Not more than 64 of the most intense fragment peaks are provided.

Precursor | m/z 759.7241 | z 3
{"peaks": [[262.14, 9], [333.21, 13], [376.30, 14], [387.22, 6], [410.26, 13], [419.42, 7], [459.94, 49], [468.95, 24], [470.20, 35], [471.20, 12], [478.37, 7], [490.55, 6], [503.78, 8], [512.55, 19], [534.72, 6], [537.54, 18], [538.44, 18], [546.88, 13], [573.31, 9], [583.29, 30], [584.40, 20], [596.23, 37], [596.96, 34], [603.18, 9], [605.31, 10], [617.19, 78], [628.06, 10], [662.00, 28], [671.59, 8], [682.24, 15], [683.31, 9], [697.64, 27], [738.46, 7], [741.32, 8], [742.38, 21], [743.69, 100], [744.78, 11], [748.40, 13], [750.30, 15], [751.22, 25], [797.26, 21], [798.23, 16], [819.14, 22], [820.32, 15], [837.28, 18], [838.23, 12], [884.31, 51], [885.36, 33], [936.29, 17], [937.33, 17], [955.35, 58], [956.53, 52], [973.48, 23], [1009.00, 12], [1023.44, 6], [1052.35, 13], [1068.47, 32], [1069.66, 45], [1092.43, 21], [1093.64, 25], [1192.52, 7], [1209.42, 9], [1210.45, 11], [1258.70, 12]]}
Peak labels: y2 at 262.14; y3 at 333.21; y4 at 470.20; y5 at 583.29; y6 at 682.24; y7 at 797.26; y8 at 884.31; y9 at 955.35; y9^2 at 478.37; y10 at 1068.47; y10^2 at 534.72; y12^2 at 628.06; y13^2 at 671.59; b3 at 603.18; b4 at 750.30; b5 at 837.28; b6 at 936.29; b7 at 1023.44; b9 at 1209.42; b9^2 at 605.31; b10^2 at 662.00; b16^2 at 973.48; b8-H2O at 1092.43; b9-H2O^2 at 596.23; y4 M+1 at 471.20; b5 M+1 at 838.23; y8 M+1 at 885.36
Proposed sequence: [+229.1629]-DEEFSVSSVLASDVIHASR, 99%
Calculated monoisotopic mass: 2276.1487 Da
Precursor error: +0.8 ppm
Bonds covered: 14 of 18
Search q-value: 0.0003
From protein: Serine/threonine-protein kinase MRCK alpha (CDC42BPA, Q5VT25)

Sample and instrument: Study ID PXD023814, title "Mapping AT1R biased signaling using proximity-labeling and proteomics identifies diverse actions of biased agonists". The sample originates from Homo sapiens. Recorded for this sample: material: cells (streptavidin-enriched proximity-labeled proteins); genotype: doxycycline-inducible AT1R-APEX overexpression; extract: biotin-streptavidin enrichment; method: TMT multiplexed labeling, Orbitrap. Digested with trypsin. The experiment used CID for fragmentation. The fragment scans are low resolution (about ±0.5 m/z).